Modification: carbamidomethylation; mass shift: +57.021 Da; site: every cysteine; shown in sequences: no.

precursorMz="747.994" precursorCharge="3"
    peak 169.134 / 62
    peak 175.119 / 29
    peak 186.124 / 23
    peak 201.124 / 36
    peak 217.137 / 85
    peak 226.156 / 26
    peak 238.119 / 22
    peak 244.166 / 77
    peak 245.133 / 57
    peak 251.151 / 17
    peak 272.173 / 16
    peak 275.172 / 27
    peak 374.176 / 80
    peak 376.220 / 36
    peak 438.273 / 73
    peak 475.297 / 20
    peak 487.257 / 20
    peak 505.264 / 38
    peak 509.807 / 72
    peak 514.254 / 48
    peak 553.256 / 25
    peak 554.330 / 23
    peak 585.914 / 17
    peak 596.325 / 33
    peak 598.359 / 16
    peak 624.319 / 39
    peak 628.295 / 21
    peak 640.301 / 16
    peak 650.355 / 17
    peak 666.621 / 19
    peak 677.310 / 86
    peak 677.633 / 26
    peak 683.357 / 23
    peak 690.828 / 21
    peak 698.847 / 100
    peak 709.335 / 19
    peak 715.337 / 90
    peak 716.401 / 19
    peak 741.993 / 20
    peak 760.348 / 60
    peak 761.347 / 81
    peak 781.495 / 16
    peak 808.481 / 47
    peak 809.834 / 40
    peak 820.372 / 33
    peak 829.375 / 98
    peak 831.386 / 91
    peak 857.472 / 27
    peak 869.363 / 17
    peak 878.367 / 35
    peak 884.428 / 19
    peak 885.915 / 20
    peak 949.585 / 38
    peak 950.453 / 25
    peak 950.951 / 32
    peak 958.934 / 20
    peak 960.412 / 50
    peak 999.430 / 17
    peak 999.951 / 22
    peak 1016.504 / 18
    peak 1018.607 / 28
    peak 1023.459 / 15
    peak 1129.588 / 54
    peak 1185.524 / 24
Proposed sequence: LMELHGEGSSSGKAT(+79.97)GDETGAK
How sure: confident, 98%
Lower-ranked matches: none
Modifications: phosphorylation on T15 | Chemical formula: C87H145N26O39PS | Explained intensity: 48% | Backbone bonds with an ion: 9 of 21 | Measured neutral mass: 2240.960 Da
Assigned peaks: 275.172 = y(3); 376.220 = y(4); 505.264 = y(5); 677.310 = y(7); 809.834 = y(17) 2+; 878.367 = y(18) 2+; 999.430 = y(20) 2+; 666.621 = y(20) 3+; 245.133 = b(2); 374.176 = b(3); 487.257 = b(4); 624.319 = b(5); 1185.524 = b(12); 869.363 = b(17) 2+; 201.124 = y(2)-NH3; 760.348 = y(8)-H3PO4; 831.386 = y(9)-H3PO4; 1016.504 = y(11)-H3PO4; 829.375 = y(18)-H3PO4 2+; 885.915 = y(19)-H3PO4 2+; 1023.459 = b(10)-H2O; 820.372 = b(17)-H3PO4 2+; 217.137 = a(2); 596.325 = a(5); 715.337 = precursor-H3PO4 3+; 741.993 = precursor-H2O 3+; 186.124 = internal GK; 251.151 = internal LH

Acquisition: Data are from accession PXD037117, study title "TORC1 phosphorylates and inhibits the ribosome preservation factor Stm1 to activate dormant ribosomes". The study's record names Saccharomyces cerevisiae and Homo sapiens. Experimental condition: extract: phosphopeptides (Fe(III)-IMAC enrichment). Acquisition instrument: Orbitrap Fusion Lumos.